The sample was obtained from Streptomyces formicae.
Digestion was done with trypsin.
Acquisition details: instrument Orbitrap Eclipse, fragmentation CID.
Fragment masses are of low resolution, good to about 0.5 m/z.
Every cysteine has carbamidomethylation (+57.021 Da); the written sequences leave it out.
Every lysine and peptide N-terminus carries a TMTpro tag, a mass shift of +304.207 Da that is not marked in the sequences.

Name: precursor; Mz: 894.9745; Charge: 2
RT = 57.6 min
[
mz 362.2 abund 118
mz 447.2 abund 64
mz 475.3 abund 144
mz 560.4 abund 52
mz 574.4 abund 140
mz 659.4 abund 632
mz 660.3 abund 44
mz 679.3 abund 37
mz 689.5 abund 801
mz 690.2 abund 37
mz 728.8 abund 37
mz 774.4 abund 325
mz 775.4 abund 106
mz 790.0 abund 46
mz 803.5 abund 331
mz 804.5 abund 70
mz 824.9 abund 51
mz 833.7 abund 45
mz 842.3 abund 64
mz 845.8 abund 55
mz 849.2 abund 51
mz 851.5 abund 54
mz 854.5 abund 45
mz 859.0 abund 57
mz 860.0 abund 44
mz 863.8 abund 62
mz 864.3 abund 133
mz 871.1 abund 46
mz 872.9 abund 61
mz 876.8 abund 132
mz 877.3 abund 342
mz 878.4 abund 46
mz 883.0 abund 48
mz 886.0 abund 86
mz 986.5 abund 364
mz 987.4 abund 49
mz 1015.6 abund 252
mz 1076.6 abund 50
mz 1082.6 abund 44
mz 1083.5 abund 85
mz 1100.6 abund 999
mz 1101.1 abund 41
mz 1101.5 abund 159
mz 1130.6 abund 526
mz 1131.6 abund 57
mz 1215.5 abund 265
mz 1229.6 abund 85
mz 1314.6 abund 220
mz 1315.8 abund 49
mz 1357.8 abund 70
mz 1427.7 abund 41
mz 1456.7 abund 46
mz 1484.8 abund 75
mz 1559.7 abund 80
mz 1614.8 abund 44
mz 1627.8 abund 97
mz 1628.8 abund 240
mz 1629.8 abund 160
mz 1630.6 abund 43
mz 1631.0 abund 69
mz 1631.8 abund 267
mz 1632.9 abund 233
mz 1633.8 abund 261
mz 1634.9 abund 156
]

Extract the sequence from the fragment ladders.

The precursor has m/z 894.9745 and charge 2+, which gives a neutral mass of 1787.934 Da.

y ladder from the C-terminus, baseline water + proton = 19.018:
y ion 560.4: +541.4 = a stretch that the mass alone does not identify
y ion 659.4: +99.0 = V
y ion 774.4: +115.0 = D
y ion 986.5: +212.1 = a gap that may be D + P, or L/I + V (this step gives no order)
y ion 1100.6: +114.1 = N
y ion 1215.5: +114.9 = D
y ion 1314.6: +99.1 = V
y ion 1427.7: +113.1 = L/I
The gap from the last y ion to the whole peptide (MH+) is 361.2, which corresponds to G with the terminal +304.21

b fragments, read from the N-terminus, starting with one proton (1.007):
b1 362.2: +361.2 = G with the terminal +304.21
b2 475.3: +113.1 = L/I
b3 574.4: +99.1 = V
b4 689.5: +115.1 = D
b5 803.5: +114.0 = N
b7 1015.6: +212.1 = a gap that may be D + P, or L/I + V (this step gives no order)
b8 1130.6: +115.0 = D
b9 1229.6: +99.0 = V
b10 1357.8: +128.2 = Q
b11 1456.7: +98.9 = V
b13 1614.8: +158.1 = a gap that may be A + S, or G + T (this step gives no order)
Mass difference, last b ion to MH+ minus H2O: 156.1 = R

Reading, N- to C-terminus: GLVDN<212.1>DVQV<158.1>R (unresolved stretches are given as masses). L stands for leucine or isoleucine, which have the same mass.

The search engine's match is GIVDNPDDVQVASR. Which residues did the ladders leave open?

PD accounts for the 212.1 gap (calc. 212.080).
AS accounts for the 158.1 gap (calc. 158.069).
Peptide mass: 1787.934 Da (calculated).

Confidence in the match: firm, 99%
Assignments:
y5: 560.4
y6: 659.4
y7: 774.4
y9: 986.5
y10: 1100.6
y11: 1215.5
y12: 1314.6
y13: 1427.7
b1: 362.2
b2: 475.3
b3: 574.4
b4: 689.5
b5: 803.5
b7: 1015.6
b8: 1130.6
b9: 1229.6
b10: 1357.8
b11: 1456.7
b13: 1614.8
y10-H2O: 1082.6
y10-NH3: 1083.5
a2: 447.2
prec-H2O²⁺: 886.0
y6 iso1: 660.3
b5 iso1: 804.5
y9 iso1: 987.4
b8 iso1: 1131.6
y12 iso1: 1315.8